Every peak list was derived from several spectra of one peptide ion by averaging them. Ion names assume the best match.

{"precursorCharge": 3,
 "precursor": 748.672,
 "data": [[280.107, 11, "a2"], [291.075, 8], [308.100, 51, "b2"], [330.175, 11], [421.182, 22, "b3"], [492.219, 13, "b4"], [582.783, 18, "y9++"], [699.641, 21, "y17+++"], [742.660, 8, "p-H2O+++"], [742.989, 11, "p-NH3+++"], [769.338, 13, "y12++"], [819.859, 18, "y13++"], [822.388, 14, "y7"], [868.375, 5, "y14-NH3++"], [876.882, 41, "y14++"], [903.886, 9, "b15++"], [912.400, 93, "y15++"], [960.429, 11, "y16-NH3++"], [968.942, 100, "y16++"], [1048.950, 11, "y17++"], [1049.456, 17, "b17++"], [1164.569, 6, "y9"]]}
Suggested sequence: FC[Carbamidomethyl]IANTEEDWRPGTEQYK - 99%
Modified residues: carbamidomethylation on C2 | Elemental formula: C98H142N26O33S | Theoretical neutral mass: 2242.9953 Da | Intensity explained: 96% | Bonds covered: 10 of 17 | Residues the ladder does not order: E7-D9, W10-R11, P12-E15, Q16-Y17

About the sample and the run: Sample organism: Zea mays. Fragmentation: CID.